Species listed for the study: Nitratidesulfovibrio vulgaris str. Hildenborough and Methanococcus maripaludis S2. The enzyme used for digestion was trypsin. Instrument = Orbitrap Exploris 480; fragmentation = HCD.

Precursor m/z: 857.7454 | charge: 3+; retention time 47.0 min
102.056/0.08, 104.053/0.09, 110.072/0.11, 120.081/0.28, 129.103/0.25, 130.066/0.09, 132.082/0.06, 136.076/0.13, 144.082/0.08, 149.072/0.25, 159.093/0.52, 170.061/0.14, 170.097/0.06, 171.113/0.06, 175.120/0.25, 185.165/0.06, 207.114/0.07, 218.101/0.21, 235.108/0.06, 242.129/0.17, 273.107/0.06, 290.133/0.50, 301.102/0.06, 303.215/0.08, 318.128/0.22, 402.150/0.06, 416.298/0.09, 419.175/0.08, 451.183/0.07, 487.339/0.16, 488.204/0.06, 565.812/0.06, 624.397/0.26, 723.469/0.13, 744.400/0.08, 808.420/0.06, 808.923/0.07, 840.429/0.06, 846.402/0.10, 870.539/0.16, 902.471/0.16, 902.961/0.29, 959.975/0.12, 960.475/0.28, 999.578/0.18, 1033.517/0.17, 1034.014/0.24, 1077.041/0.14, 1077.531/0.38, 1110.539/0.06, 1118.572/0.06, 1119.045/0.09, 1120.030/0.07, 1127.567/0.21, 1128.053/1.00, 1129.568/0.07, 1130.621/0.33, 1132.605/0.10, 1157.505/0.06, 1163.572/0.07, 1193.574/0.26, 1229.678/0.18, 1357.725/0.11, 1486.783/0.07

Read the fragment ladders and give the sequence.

The precursor m/z of 857.7454 at charge 3+ translates to a neutral mass of 2570.214 Da.

y ladder as read from the C-terminus, with water plus a proton (19.018) as the base:
y1 175.120: +156.102 = R
y2 303.215: +128.095 = K
y3 416.298: +113.083 = L/I
y4 487.339: +71.041 = A
y5 624.397: +137.058 = H
y6 723.469: +99.072 = V
y7 870.539: +147.070 = F
y8 999.578: +129.039 = E
y9 1130.621: +131.043 = M
y10 1229.678: +99.057 = V
y11 1357.725: +128.047 = Q
y12 1486.783: +129.058 = E
Intact peptide (MH+) less the final y ion: 1084.44 = a gap that this step does not resolve

The b-ion series, read from the N-terminus, with a start of 1.007 (one proton):
b2 318.128: +317.121 = tentatively M + W, order unknown
b3 419.175: +101.047 = T

The complement of y 1486.783 lies 666.27 from b 419.175: a gap that this step does not resolve

Putting the steps together: [317.121 Da]T[666.27 Da]EQVMEFVHALKR. This is not a full sequence. L = Leu or Ile.

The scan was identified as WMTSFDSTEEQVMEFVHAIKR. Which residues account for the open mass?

Gap 317.121 -> WM (317.120)
Gap 666.27 -> SFDSTE (666.250)
Whole peptide: calculated 2570.193 Da, measured 2570.214.

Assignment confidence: 99%
Fragment ions:
W immonium	159.093
a2	290.133
y9	1130.621
F immonium	120.081
y5	624.397
y1	175.120
y17²⁺ 13C	1034.014
b2	318.128
y10	1229.678
y8	999.578
y17²⁺	1033.517
y15²⁺	902.471
y4	487.339
y7	870.539
y18²⁺	1077.041
y6	723.469
y16²⁺	959.975
H immonium	110.072
y11	1357.725
M immonium	104.053
y19-NH3²⁺	1119.045
y3	416.298
b3	419.175
y2	303.215
E immonium	102.056
int(SF-CO)	207.114
y12	1486.783
y13²⁺ 13C	808.923
int(TSFD)	451.183
b4-H2O	488.204
y9²⁺	565.812
int(SF)	235.108
y13²⁺	808.420